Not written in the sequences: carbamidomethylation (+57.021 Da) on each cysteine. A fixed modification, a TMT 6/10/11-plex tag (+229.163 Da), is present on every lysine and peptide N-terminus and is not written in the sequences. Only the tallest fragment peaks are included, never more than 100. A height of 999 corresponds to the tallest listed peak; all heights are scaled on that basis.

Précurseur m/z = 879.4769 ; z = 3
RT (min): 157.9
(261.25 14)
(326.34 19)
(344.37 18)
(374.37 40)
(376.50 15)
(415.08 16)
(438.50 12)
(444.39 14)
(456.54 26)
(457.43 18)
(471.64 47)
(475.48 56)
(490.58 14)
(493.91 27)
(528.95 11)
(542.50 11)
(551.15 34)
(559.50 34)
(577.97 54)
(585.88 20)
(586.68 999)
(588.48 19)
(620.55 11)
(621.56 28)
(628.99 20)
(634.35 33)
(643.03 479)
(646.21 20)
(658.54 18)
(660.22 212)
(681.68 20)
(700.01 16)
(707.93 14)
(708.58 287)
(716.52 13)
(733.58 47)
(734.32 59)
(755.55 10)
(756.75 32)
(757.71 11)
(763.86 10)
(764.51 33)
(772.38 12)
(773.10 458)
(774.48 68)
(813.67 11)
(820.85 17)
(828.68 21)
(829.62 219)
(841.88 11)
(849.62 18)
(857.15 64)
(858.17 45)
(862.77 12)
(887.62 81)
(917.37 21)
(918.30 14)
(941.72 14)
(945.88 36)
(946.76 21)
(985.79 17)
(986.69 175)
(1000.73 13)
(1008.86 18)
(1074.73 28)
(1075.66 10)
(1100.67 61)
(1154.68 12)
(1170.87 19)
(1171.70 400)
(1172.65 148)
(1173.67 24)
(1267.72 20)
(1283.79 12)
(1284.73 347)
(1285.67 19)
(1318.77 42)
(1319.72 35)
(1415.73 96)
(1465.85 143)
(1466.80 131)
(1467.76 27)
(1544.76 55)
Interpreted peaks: 1074.73 y_7, 828.68 b_5, 773.10 b_11-H2O^2, 586.68 y_8^2 or b_8^2, 660.22 y_9^2 or b_9^2, 1171.70 y_8 or b_8, 1465.85 y_10 or b_10, 1075.66 y_7 M+1
Possible sequences:
* ILPQFLDDFFPPQDIMNK (prob. 0.99)
Modified residues: only the fixed ones; Elemental formula: C119[13C]8H192N24[15N]2O32S; Monoisotopic mass: 2635.4126 Da; Precursor error: -1.4 ppm; Cleavages seen: 2 of 17; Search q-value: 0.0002; Protein match: Huntingtin (HTT, P42858); Position in protein: 2979-2996; Organism: Homo sapiens; Neutral mass: 2635.409 Da

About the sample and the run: organism=Homo sapiens. The digestion used trypsin. Instrument used: Orbitrap Fusion Lumos. Fragmentation used: CID. Expect fragment mass errors of up to 0.5 m/z.